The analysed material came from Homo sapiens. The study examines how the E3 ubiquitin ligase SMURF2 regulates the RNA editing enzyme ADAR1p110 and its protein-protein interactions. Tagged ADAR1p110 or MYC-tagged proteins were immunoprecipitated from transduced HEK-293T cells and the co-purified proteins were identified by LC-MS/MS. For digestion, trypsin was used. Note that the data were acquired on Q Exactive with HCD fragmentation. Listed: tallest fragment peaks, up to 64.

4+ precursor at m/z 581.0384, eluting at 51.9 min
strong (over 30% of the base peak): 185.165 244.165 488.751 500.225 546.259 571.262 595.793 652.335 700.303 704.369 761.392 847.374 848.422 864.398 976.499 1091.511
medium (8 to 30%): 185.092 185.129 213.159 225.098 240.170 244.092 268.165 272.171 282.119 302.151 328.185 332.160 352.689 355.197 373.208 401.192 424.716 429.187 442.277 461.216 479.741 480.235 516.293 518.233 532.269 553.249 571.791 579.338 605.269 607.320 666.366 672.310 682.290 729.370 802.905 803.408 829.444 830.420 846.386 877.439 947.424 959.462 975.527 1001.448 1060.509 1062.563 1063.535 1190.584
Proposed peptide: SHGFAAEFK[Carbamyl]LVDQSGPPHEPK 0.90
Monoisotopic mass: 2320.1236 Da | Intensity explained: 70% | Backbone bonds with an ion: 16 of 20 | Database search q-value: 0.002 | Organism: Homo sapiens | Measured neutral mass: 2320.124 Da | Order not fixed by the main ion series: S1-H2, D12-Q13, P17-H18, P20-K21
Interpreted peaks:
185.165  LV-CO internal
213.159  LV internal
225.098  b2
244.092  DQ internal
244.165  y2
282.119  b3
328.185  LVD internal
352.689  y6++
355.197  y3-H2O
373.208  y3
401.192  a4
424.716  y8++
429.187  b4
461.216  PPHE internal
479.741  y9-H2O++
480.235  y9-NH3++
500.225  b5
546.259  y10++
553.249  b6-H2O
571.262  b6
595.793  y11++
607.320  y5
652.335  y12++
672.310  a7
682.290  b7-H2O
700.303  b7
704.369  y6
729.370  y13-NH3++
761.392  y7
802.905  y14-NH3++
803.408  y14-NH3++ isotope
830.420  y8-H2O
847.374  b8
848.422  y8
959.462  y9-NH3
1001.448  b9-NH3
1091.511  y10
1190.584  y11